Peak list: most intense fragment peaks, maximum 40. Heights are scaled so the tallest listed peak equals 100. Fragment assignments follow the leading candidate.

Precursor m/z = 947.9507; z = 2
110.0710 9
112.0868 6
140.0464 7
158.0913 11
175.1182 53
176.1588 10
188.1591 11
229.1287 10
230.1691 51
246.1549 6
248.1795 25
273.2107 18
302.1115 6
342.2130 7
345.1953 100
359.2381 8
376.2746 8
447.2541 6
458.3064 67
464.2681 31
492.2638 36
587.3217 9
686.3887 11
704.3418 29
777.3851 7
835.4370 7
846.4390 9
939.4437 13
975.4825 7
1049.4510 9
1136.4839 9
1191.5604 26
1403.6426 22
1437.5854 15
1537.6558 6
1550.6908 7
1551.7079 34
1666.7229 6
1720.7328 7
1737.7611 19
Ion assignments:
175.1182,y1 +R
246.1549,y2 +A
359.2381,y3 +L
458.3064,y4 +V
846.4390,y7 +SWD
975.4825,y8 +E
1191.5604,y10 +SE
1403.6426,y12 +PD
1550.6908,y13 +F
345.1953,b1 +[+229.1629]-D
492.2638,b2 +F
704.3418,b4 +PD
1049.4510,b7 +SEE
1136.4839,b8 +S
1437.5854,b10 +WD
158.0913,y1-NH3
229.1287,y2-NH3
342.2130,y3-NH3
464.2681,a2
939.4437,precursor-NH3++
302.1115,internal WD
112.0868,immonium R-NH3
230.1691,cleaved tag
Ranking:
- [+229.1629]-DFPDSEESWDVLAR: 99%
Modified residues: a TMT 6/10/11-plex tag on the N-terminus | Formula: C81[13C]4H124N19[15N]O29 | Precursor error: -4.2 ppm | Explained intensity: 73% | Backbone bonds with an ion: 10 of 13 | From protein: U3 small nucleolar RNA-associated protein 6 homolog (NEMVEDRAFT_v1g245237, A7SH38) | Protein positions: 267-280 | Protein's organism: Nematostella vectensis | Observed mass: 1893.887 Da | Stretches of unproven order: P3-D4, S5-E6, W9-D10

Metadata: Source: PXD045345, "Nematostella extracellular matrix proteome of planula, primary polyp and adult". The sample was taken from Nematostella vectensis. Experimental condition: material: decellularized mesoglea (extracellular matrix). Protease: trypsin. What were the spectra measured on? Q Exactive.